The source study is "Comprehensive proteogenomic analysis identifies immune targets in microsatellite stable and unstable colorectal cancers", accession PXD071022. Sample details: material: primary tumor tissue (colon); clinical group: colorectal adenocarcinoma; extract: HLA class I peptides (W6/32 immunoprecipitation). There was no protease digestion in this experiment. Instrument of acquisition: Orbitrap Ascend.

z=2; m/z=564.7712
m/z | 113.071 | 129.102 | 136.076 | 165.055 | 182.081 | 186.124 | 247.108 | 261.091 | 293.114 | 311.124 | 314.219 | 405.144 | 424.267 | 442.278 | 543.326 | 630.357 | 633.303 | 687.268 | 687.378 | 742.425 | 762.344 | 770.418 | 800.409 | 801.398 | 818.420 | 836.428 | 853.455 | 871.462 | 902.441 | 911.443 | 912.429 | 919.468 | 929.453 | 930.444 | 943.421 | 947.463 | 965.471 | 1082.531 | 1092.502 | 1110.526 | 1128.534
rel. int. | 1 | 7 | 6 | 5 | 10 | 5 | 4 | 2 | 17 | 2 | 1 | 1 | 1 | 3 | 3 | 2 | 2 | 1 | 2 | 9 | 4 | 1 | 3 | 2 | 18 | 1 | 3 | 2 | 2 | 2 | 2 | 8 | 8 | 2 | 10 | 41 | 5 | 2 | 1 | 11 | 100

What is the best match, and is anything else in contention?
GKKQTSGMEY, 99%

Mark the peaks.
y1 182.081
y2 311.124
y6 687.268
y8 943.421
b2 186.124
b3 314.219
b4 442.278
b5 543.326
b6 630.357
b7 687.378
b8 818.420
b9 947.463
y2-18 293.114
b4-18 424.267
b8-18 800.409
b8-17 801.398
b9-18 929.453
b9-17 930.444
a9 919.468
prec 1128.534
int(ME) 261.091
int(SGME) 405.144
immonium Y 136.076